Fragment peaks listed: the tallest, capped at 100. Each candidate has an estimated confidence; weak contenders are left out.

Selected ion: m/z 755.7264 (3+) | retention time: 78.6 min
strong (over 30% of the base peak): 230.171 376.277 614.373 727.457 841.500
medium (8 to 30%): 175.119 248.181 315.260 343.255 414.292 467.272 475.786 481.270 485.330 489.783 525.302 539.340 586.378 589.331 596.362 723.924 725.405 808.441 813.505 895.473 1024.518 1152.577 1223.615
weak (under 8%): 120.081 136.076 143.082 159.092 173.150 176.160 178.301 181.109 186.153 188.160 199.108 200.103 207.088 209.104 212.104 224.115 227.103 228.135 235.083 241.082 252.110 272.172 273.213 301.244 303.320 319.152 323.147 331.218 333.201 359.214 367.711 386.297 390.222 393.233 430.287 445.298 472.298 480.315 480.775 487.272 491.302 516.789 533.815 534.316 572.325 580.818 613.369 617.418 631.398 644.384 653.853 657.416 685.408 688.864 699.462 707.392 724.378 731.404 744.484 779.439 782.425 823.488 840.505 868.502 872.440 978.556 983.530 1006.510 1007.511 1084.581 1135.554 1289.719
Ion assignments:
  376.277 y1
  539.340 y2
  596.362 y3
  725.405 y4
  872.440 y5
  343.255 b1
  414.292 b2
  485.330 b3
  614.373 b4
  727.457 b5
  841.500 b6
  978.556 b7
  489.783 b7^2
  525.302 b8^2
  589.331 b9^2
  653.853 b10^2
  707.392 y4-H2O
  808.441 y5-CH4SO
  895.473 y6-CH4SO
  1024.518 y7-CH4SO
  1152.577 y8-CH4SO
  1223.615 y9-CH4SO
  823.488 b6-H2O
  480.775 b7-H2O^2
  481.270 b7-NH3^2
  516.789 b8-NH3^2
  580.818 b9-NH3^2
  315.260 a1
  386.297 a2
  586.378 a4
  699.462 a5
  813.505 a6
  143.082 int(AA)
  181.109 int(HA-CO)
  200.103 int(AQ)
  209.104 int(HA)
  224.115 int(NH-CO)
  228.135 int(LN)
  252.110 int(NH)
  323.147 int(NHA)
  136.076 imm(Y)
  230.171 intact tag
Assignment: [+229.1629]-LAAELNHAQESM[+15.9949]EGYK[+229.1629], 0.99
Mods: a TMT 6/10/11-plex tag on the N-terminus, oxidation on M12 and a TMT 6/10/11-plex tag on K16
Precursor mass error: +2.7 ppm
Intensity explained: 69%
Observed mass: 2264.157 Da
Residues the ladder does not order: none

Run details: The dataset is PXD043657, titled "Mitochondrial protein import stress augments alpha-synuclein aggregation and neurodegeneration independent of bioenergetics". Organism(s): Mus musculus. Sample conditions: material: spinal cord, Triton X-100 insoluble fraction; extract: 0.5% Triton X-100 insoluble fraction. Digested with trypsin. Which instrument? Orbitrap Fusion Lumos.